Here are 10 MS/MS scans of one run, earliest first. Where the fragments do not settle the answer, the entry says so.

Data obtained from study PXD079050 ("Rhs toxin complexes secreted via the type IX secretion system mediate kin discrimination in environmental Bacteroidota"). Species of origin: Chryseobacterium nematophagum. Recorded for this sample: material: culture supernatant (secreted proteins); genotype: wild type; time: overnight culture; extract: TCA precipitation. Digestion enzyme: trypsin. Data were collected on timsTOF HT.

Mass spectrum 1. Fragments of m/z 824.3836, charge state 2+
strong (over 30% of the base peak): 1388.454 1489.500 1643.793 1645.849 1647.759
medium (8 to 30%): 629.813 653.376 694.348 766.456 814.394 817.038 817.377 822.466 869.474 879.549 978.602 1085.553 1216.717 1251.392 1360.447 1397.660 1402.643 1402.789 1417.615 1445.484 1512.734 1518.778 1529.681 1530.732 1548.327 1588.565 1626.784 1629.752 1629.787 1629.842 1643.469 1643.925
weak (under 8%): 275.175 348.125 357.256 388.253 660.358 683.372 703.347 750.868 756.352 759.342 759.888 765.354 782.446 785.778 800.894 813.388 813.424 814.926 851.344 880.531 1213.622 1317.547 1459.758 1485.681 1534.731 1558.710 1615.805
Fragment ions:
y3: 357.256
y5: 683.372
y6: 782.446
y7: 869.474
y9: 1085.553
y10: 1213.622
b3: 348.125
y12-H2O: 1397.660
y13-NH3: 1529.681
y13-NH3++: 765.354
p: 1647.759
Shortlist: {"TMDSQSQ(+0.98)SVYYLPK": "very likely"}

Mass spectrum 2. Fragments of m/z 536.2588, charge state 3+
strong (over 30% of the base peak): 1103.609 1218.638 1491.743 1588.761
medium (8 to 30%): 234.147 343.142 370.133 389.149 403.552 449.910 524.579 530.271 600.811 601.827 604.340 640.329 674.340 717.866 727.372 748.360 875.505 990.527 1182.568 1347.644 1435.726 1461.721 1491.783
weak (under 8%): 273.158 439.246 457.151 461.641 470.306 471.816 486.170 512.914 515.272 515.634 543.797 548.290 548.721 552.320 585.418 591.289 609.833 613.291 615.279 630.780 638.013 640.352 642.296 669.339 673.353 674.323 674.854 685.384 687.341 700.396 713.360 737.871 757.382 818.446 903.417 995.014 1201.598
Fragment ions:
y2: 234.147
y8: 875.505
y9: 990.527
y10: 1103.609
y11: 1218.638
y11++: 609.833
b4: 389.149
y3-H2O: 273.158
y10-NH3++: 543.797
y11-NH3: 1201.598
y11-H2O++: 600.811
y12-NH3++: 674.854
y13-NH3: 1435.726
y13-H2O++: 717.866
y14-H2O: 1491.743
b5-H2O: 486.170
p-H2O+++: 530.271
Shortlist: {"N(-17.03)GSFDIDDRISLGSK": "long shot"}

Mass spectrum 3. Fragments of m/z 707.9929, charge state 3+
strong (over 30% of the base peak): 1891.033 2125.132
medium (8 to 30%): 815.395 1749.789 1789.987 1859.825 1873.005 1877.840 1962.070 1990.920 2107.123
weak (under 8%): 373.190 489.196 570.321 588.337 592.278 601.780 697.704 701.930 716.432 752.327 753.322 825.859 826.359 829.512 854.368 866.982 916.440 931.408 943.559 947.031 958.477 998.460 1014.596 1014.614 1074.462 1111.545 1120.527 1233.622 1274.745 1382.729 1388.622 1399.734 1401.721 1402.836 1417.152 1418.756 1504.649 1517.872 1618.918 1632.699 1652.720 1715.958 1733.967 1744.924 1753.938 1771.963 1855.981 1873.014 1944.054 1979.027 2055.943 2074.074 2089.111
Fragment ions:
y5: 592.278
y7: 854.368
y9: 1074.462
y10++: 601.780
y12: 1388.622
y13++: 752.327
y14++: 825.859
y15: 1749.789
y16: 1877.840
y17: 1990.920
b3: 373.190
y14-H2O: 1632.699
y16-H2O: 1859.825
y14++ isotope: 826.359
Shortlist: {"MIQVFDGEKGYFDQ(+0.98)MGQK": "toss-up", "MIQVFDGEKGYFDQMGQ(+0.98)K": "toss-up"}

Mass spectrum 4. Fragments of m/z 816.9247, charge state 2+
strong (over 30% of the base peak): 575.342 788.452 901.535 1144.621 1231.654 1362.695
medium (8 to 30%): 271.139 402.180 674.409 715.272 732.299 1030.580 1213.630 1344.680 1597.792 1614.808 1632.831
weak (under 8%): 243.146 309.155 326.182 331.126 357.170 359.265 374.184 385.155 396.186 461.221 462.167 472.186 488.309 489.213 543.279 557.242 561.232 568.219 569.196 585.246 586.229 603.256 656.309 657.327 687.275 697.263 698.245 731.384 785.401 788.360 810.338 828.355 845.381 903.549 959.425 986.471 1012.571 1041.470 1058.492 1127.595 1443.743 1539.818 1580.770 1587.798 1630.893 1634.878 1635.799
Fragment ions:
y3: 359.265
y4: 488.309
y5: 575.342
y6: 674.409
y7: 788.452
y8: 901.535
y9: 1030.580
y10: 1144.621
y11: 1231.654
y12: 1362.695
y13++: 731.384
b3: 271.139
b4: 402.180
b5: 489.213
b6: 603.256
b7: 732.299
b8: 845.381
b9: 959.425
b10: 1058.492
y9-H2O: 1012.571
y10-NH3: 1127.595
y12-H2O: 1344.680
y13-H2O: 1443.743
b4-NH3: 385.155
b5-NH3: 472.186
b6-H2O: 585.246
b6-NH3: 586.229
b7-NH3: 715.272
b8-NH3: 828.355
b10-NH3: 1041.470
a3: 243.146
a4: 374.184
a5: 461.221
p: 1632.831
internal SNQ(+0.98): 331.126
internal MSNQ(+0.98): 462.167
Shortlist: {"GNVMSNQ(+0.98)INVSELVK": "near certain"}

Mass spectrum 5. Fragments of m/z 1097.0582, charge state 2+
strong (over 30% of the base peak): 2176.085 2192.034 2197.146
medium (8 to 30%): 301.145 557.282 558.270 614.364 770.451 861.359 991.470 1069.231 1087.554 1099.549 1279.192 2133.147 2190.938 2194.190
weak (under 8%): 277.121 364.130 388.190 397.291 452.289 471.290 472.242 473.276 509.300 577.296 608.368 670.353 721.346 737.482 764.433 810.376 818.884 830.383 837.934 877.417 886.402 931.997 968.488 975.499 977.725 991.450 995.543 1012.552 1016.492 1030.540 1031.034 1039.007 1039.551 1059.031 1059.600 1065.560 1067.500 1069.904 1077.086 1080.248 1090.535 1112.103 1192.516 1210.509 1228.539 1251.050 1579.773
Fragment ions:
y5: 614.364
y7: 770.451
y18++: 1039.551
b9: 991.450
b10: 1090.535
b14: 1579.773
y18-H2O++: 1030.540
y18-NH3++: 1031.034
b8-H2O: 810.376
b15-NH3++: 830.383
Shortlist: {"N(+0.98)N(+0.98)GAQVNKYVFWGVPITQR": "long shot", "N(+0.98)NGAQVN(+0.98)KYVFWGVPITQR": "long shot", "N(+0.98)NGAQ(+0.98)VNKYVFWGVPITQR": "long shot"}

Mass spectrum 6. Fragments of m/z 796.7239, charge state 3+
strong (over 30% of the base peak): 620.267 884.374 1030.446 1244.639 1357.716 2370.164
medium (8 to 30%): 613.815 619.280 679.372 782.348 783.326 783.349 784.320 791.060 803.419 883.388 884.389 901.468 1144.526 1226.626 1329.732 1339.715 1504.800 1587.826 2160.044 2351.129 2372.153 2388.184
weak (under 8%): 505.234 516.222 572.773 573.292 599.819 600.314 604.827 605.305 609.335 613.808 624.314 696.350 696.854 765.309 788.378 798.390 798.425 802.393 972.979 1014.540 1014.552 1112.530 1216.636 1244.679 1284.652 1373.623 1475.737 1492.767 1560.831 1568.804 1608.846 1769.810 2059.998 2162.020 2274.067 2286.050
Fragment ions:
y4: 505.234
y5: 620.267
y6: 783.326
y7: 884.374
y8++: 516.222
y9: 1144.526
y9++: 572.773
y16++: 972.979
y17: 2059.998
b7: 802.393
b8: 901.468
b9: 1014.552
b11: 1244.639
b12: 1357.716
b12++: 679.372
b13: 1504.800
b14++: 803.419
y6-H2O: 765.309
b11-H2O: 1226.626
b11-H2O++: 613.815
b12-H2O: 1339.715
b14-H2O: 1587.826
a11: 1216.636
a12: 1329.732
p-NH3+++: 791.060
Shortlist: {"LNTDTEKVITEIFTYDSQ(+0.98)NR": "toss-up", "LNTDTEKVITEIFTYDSQN(+0.98)R": "toss-up", "LNTDTEKVITEIFTYDSQNR(+0.98)": "long shot"}

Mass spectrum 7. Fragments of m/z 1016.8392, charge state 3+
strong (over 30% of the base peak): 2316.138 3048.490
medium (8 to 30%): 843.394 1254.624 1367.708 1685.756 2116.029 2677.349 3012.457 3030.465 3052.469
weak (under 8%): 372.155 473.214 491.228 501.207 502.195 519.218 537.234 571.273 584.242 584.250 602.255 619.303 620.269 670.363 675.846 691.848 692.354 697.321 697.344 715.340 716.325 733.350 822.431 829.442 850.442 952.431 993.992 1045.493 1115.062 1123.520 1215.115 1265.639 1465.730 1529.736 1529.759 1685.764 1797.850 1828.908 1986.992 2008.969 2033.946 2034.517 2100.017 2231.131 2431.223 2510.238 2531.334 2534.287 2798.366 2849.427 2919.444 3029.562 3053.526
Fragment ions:
y6: 829.442
y12++: 691.848
y13: 1529.759
y15++: 850.442
y16: 1828.908
y18: 1986.992
y18++: 993.992
y19: 2116.029
y20++: 1115.062
y21: 2316.138
y22++: 1215.115
y23++: 1265.639
y24: 2677.349
y27: 2919.444
b4: 372.155
b5: 519.218
b6: 620.269
b7: 733.350
b5-H2O: 501.207
b5-NH3: 502.195
b6-H2O: 602.255
b7-H2O: 715.340
b7-NH3: 716.325
b10-NH3: 1045.493
a5: 491.228
p: 3048.490
y12++ isotope: 692.354
Shortlist: {"EAGNFTISLEGTEGLFSN(-17.03)GQAIYLYDKK": "long shot", "EAGNFTISLEGTEGLFSNGQ(-17.03)AIYLYDKK": "long shot"}

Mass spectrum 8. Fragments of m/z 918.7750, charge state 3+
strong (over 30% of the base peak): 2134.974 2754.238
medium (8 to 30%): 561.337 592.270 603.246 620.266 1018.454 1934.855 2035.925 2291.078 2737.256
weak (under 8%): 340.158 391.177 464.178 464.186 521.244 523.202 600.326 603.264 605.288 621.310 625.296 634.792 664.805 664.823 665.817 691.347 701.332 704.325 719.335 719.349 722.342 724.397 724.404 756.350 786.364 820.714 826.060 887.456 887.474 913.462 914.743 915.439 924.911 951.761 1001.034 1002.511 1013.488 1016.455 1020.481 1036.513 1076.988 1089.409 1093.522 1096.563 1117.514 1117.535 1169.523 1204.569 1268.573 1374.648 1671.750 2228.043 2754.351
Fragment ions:
y5: 561.337
y6: 724.404
y7: 887.474
b5: 625.296
b11: 1169.523
b12: 1268.573
Shortlist: {"LSYFNN(+0.98)GSGVEVLEENNYYPFGLK": "likely"}

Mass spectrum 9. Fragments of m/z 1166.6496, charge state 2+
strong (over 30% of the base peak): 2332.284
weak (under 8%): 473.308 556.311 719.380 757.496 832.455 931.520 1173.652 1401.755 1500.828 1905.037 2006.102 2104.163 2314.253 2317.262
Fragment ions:
y4: 473.308
y7: 757.496
y11: 1173.652
y13: 1401.755
y14: 1500.828
y18: 1905.037
y19: 2006.102
b6: 556.311
b7: 719.380
b8: 832.455
b9: 931.520
p: 2332.284
Shortlist: {"NLVTGAYLVN(+0.98)ITDEAGKVVLNK": "very likely"}

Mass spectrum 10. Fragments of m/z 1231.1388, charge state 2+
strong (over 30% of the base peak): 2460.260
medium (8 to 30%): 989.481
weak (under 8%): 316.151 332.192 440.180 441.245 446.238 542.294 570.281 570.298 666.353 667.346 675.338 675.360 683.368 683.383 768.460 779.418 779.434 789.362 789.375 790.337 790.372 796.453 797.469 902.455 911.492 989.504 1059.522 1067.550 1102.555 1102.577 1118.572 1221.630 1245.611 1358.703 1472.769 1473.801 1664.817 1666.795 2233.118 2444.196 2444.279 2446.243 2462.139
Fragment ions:
y3: 332.192
y4: 446.238
y7: 789.375
y8: 902.455
y9: 989.481
y10: 1102.577
y15: 1664.817
y19++: 1067.550
y20: 2233.118
b4: 441.245
b5: 570.281
b6: 683.368
b7: 796.453
b8: 911.492
b11: 1245.611
b12: 1358.703
b6-NH3: 666.353
b7-NH3: 779.434
a5: 542.294
a7: 768.460
p-H2O++: 1221.630
p: 2460.260
internal SLD: 316.151
y7 isotope: 790.372
Shortlist: {"LNVNELIN(+0.98)GNYLISLDLDNGQK isolated at M+1": "very likely"}